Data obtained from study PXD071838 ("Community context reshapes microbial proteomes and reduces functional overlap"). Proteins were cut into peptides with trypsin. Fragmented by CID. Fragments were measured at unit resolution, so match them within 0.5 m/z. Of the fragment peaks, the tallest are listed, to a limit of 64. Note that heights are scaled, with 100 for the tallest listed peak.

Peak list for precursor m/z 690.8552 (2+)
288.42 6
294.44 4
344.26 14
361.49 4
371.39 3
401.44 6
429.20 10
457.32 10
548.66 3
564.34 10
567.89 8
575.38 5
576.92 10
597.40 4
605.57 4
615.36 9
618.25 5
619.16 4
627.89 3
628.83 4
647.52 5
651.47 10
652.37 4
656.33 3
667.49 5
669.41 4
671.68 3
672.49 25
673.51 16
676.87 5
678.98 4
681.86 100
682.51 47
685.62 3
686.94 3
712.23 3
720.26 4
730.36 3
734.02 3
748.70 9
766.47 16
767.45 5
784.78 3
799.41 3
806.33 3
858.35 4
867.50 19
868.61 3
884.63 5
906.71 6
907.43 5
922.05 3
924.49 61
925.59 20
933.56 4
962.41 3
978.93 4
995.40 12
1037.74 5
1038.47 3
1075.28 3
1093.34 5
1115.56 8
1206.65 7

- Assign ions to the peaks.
  y2 (288.42), b3 (344.26), y3 (401.44), a4 (429.20), b4 (457.32), y4 (564.34), y10++ (576.92), b6-H2O (597.40), b6 (615.36), y5 (651.47), y5 M+1 (652.37), precursor-H2O++ (681.86), b7 (730.36), y6 (766.47), y6 M+1 (767.45), b8-H2O (799.41), y7 (867.50), y7 M+1 (868.61), y8-NH3 (907.43), y8 (924.49), y8 M+1 (925.59), b9-H2O (962.41), y9 (1037.74), b11 (1206.65)

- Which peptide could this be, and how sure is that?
  IDDLGTDSYILR
Confidence: firm, 99%

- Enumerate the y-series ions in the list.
  y2, y3, y4, y5, y6, y7, y8, y9 and y10.

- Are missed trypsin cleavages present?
  None were missed.

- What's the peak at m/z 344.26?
  That peak, m/z 344.26, is b3: the first 3 residues (IDD), charge 1+.

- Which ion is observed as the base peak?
  Peak m/z 681.86 -> precursor-H2O++: the whole peptide after loss of water.